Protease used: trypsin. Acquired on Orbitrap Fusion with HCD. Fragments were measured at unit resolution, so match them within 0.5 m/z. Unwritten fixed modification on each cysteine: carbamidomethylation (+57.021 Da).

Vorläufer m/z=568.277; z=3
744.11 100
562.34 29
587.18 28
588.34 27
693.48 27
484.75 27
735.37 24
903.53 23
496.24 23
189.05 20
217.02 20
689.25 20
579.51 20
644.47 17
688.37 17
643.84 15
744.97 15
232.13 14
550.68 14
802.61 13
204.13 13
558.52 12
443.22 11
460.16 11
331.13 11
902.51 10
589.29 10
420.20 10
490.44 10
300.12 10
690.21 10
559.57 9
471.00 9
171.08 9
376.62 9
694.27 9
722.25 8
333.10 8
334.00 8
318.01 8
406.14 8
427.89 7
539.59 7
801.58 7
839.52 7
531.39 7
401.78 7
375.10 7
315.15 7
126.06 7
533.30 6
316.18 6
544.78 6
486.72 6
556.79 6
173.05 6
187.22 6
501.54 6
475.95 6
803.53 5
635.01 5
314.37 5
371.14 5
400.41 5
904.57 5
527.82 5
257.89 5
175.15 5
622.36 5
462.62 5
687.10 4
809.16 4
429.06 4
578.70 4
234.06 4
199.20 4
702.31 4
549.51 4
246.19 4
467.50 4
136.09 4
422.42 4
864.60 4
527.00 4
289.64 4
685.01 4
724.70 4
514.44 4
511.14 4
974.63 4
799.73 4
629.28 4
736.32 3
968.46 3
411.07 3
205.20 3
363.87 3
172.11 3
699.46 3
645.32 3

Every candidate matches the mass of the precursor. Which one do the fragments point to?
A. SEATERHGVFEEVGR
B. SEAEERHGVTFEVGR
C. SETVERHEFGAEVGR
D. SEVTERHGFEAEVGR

C; SETVERHEFGAEVGR. Matching b and y ions: 11 for A, 16 for B, 24 for C and 20 for D.

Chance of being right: 0.99
Fragment annotation: 175.15 [y1], 232.13 [y2], 331.13 [y3], 460.16 [y4], 735.37 [y7], 579.51 [y10^2], 643.84 [y11^2], 693.48 [y12^2], 744.11 [y13^2], 496.24 [y13^3], 217.02 [b2], 318.01 [b3], 702.31 [b6], 420.20 [b7^2], 968.46 [b8], 484.75 [b8^2], 558.52 [b9^2], 587.18 [b10^2], 443.22 [y4-17], 300.12 [b3-18], 189.05 [a2], 562.34 [precursor-18^3]